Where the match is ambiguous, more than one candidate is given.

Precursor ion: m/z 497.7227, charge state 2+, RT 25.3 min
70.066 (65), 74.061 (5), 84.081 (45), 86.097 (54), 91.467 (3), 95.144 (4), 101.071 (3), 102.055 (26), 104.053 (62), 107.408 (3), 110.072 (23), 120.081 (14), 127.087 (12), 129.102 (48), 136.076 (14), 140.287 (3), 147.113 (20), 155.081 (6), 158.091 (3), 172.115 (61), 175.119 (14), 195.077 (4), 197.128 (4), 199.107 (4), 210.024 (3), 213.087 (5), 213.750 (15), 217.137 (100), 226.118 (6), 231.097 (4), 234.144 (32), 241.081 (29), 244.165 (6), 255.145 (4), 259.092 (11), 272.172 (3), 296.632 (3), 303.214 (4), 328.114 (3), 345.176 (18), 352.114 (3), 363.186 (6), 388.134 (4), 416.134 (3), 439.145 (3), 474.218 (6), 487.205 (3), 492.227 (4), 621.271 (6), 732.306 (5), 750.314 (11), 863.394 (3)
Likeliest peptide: MLEEEESK 99%
Chemical formula: C40H67N9O18S
Monoisotopic mass: 993.4325 Da
Matched intensity: 62%
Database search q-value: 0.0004
Protein: Peroxiredoxin DOT5 (DOT5, P40553)
What each peak is: {"y_1": 147.113, "y_2": 234.144, "y_3": 363.186, "y_4": 492.227, "y_5": 621.271, "y_6": 750.314, "y_7": 863.394, "y_1-H2O": 129.102, "y_3-H2O": 345.176, "y_4-H2O": 474.218, "y_6-H2O": 732.306, "a_2": 217.137, "int. EE-CO": 231.097, "int. EE-H2O": 241.081, "int. EE": 259.092, "int. EEE": 388.134, "imm. K-NH3": 84.081, "imm. L/I": 86.097, "imm. E": 102.055, "imm. M": 104.053}

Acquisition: The sample under study is from Saccharomyces cerevisiae. Recorded for this sample: medium: YPD. The protease here was trypsin. Measurements were performed with Q Exactive HF as the instrument.